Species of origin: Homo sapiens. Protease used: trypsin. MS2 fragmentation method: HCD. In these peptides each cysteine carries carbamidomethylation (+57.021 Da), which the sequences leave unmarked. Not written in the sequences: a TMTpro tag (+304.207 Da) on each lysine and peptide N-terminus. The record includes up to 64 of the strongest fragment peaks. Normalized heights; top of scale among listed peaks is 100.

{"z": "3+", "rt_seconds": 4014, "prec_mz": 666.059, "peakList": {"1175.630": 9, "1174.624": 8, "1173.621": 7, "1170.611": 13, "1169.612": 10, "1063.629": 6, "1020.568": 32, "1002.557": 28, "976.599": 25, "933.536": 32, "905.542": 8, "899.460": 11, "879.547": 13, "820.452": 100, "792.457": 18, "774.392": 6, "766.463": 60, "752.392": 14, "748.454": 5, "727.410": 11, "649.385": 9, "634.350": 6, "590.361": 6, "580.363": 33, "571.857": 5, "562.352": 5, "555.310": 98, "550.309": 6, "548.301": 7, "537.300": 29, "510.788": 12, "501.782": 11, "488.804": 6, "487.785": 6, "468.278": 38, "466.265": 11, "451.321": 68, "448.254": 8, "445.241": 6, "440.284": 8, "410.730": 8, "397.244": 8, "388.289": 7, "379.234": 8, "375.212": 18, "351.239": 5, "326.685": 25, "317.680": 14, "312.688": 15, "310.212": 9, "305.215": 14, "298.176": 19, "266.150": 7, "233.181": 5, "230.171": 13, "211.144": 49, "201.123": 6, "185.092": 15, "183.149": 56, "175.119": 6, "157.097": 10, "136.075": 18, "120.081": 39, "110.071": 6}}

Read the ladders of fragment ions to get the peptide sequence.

With m/z 666.059 and charge 3+, the precursor has a neutral mass of 1995.155 Da.

With water plus a proton (19.018) as the starting point, the y ladder from the C-terminus reads:
y1 451.321: +432.303 = K(+304.21)
y2 580.363: +129.042 = E
y4 766.463: +186.100 = possibly S + V (order not shown)
y5 879.547: +113.084 = L/I
y6 976.599: +97.052 = P
y7 1063.629: +87.030 = S
Interval from the last y ion to the full peptide (MH+): 932.53 = a gap (residues unknown)

Here is the b series, read from the N-terminus and starting from a proton (1.007):
b1 468.278: +467.271 = Y with the terminal +304.21
b2 555.310: +87.032 = S
b ion 820.452: +265.142 = a gap (residues unknown)
b ion 933.536: +113.084 = L/I
b ion 1020.568: +87.032 = S

That gives YS<265.142>LSPL<186.100>EK; these steps do not settle the rest. L = Leu or Ile.

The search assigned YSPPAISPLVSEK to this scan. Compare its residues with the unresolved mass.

265.142: PPA, 265.143 by calculation
186.100: VS, 186.100 by calculation
Whole peptide: calculated 1995.154 Da, measured 1995.155.

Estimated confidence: 99%
Peak assignments:
b5 820.452
b2 555.310
y1 451.321
y4 766.463
internal PL-CO 183.149
internal PL 211.144
b1 468.278
y2 580.363
b6 933.536
b7 1020.568
b2-H2O 537.300
b7-H2O 1002.557
y6 976.599
internal ISP 298.176
imm Y 136.075
a5 792.457
internal SP 185.092
intact tag 305.215
y5 879.547
internal PPAIS 466.265
internal SP-CO 157.097
internal PLV 310.212
y3-H2O 649.385
internal PPAI 379.234
a6 905.542
internal SPLV 397.244
internal PPA 266.150
y6++ 488.804
internal IS 201.123
b3-H2O 634.350
y7 1063.629
y4-H2O 748.454
y2-H2O 562.352